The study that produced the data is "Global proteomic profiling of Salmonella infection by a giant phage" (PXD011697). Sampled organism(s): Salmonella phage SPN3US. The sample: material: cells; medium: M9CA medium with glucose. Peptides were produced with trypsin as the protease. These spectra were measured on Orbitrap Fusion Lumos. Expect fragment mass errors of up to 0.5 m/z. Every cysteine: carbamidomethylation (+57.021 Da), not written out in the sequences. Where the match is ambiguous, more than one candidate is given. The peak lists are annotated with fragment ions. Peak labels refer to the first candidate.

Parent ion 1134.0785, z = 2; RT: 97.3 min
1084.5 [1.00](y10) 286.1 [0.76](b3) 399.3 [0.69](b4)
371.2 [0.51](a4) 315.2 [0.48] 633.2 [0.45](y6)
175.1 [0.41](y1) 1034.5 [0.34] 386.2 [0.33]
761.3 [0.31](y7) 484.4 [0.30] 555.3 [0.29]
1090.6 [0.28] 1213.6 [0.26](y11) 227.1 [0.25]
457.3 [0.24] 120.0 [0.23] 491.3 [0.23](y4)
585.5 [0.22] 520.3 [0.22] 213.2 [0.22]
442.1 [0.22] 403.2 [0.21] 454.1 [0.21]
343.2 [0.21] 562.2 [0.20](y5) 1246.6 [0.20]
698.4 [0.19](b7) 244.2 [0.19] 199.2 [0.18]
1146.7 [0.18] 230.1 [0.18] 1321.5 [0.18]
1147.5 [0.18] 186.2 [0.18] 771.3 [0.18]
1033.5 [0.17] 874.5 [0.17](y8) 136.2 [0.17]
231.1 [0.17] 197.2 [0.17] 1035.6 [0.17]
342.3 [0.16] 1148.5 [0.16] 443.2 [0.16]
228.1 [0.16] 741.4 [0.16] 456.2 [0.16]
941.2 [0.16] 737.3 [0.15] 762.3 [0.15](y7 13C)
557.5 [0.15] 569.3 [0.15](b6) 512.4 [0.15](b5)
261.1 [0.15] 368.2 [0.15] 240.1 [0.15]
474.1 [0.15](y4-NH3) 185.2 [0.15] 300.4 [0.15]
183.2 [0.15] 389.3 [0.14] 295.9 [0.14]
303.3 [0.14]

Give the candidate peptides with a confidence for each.
  LGDLIGEQDIEPLLQAANSDR | 0.99

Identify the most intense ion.
m/z 1084.5 = y10; the last 10 residues (PLLQAANSDR), charge 1+.

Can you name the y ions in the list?
y1, y4, y5, y6, y7, y8, y10 and y11.

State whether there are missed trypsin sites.
Zero missed sites.

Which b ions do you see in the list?
b3, b4, b5, b6 and b7.